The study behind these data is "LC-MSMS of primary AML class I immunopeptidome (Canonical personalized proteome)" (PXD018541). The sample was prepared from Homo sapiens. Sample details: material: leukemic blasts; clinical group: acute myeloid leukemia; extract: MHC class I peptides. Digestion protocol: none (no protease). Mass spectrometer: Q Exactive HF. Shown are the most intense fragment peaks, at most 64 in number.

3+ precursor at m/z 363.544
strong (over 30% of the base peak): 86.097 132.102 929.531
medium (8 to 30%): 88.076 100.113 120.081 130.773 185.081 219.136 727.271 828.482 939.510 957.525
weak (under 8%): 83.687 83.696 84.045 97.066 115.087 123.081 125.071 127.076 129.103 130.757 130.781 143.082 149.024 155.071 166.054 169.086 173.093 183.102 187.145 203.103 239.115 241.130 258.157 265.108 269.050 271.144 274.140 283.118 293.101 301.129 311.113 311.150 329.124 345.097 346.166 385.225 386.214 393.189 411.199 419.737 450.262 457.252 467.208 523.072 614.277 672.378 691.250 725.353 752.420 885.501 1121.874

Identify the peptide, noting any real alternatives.
TRQLRNSTL
Confidence: 98%

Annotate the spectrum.
84.045 imm(Q-NH3), 86.097 imm(L/I), 132.102 y1+, 241.130 b2-NH3+, 258.157 b2+, 385.225 b6++, 386.214 b3+, 419.737 b7-H2O++, 752.420 b6-NH3+, 929.531 a8+, 939.510 b8-H2O+, 957.525 b8+